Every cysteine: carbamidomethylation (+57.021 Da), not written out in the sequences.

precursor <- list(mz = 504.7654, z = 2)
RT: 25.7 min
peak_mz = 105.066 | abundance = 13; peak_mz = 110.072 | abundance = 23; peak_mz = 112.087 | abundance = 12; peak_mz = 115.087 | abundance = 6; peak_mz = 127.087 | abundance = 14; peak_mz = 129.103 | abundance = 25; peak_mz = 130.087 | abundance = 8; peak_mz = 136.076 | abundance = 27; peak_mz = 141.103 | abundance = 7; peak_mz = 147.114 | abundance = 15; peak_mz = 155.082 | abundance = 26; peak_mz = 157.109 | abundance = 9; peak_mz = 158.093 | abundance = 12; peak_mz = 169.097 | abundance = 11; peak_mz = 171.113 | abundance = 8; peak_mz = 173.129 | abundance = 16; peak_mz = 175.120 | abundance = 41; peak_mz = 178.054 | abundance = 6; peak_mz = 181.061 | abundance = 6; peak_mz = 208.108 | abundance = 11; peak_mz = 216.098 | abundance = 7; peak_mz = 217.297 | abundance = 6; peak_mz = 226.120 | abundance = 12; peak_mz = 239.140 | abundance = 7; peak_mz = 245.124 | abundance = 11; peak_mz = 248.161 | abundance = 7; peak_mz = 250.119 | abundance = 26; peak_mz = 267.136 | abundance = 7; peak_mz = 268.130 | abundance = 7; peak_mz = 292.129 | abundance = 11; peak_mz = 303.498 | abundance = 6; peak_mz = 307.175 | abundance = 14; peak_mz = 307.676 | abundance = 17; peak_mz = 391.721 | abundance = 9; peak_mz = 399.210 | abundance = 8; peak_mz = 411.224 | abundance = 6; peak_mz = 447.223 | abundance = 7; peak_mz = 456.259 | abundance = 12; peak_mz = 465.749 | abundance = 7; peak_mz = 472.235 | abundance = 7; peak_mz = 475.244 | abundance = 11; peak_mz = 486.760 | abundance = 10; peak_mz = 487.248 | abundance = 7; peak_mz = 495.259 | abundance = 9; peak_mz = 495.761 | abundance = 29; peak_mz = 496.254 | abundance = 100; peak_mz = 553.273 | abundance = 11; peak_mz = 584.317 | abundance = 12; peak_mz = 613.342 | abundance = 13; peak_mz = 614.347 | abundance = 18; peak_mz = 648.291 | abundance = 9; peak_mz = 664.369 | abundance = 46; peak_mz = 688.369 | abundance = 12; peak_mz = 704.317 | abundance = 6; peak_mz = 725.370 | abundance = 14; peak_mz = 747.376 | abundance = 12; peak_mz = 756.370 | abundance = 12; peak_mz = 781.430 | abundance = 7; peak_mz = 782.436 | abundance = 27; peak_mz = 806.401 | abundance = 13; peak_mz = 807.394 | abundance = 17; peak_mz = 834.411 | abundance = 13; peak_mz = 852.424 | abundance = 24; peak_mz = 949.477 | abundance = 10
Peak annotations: 175.120: y1 +R, 553.273: y4 +QYS, 852.424: y7 +GLE, 456.259: b4, 584.317: b5 +Q, 747.376: b6 +Y, 834.411: b7 +S, 157.109: y1-H2O, 158.093: y1-NH3, 245.124: y2-NH3, 495.761: precursor-H2O++, 496.254: precursor-NH3++, 112.087: imm R-NH3, 136.076: imm Y
First choice: RGLEQYSR
Certainty: almost certain, 99%
Could also be: n/a
PTMs: none; Chemical formula: C42H69N15O14; Precursor error: +1.4 ppm; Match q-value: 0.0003; From protein: PrkA family serine protein kinase (KB449_06955, A0ABT6TCZ9); Residues: 117-124

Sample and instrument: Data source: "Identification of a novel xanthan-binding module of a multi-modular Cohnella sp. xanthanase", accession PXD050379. Source organism: Cohnella sp. Protease for the digest: trypsin. The peptide ions were fragmented by HCD; the mass spectrometer was Q Exactive HF.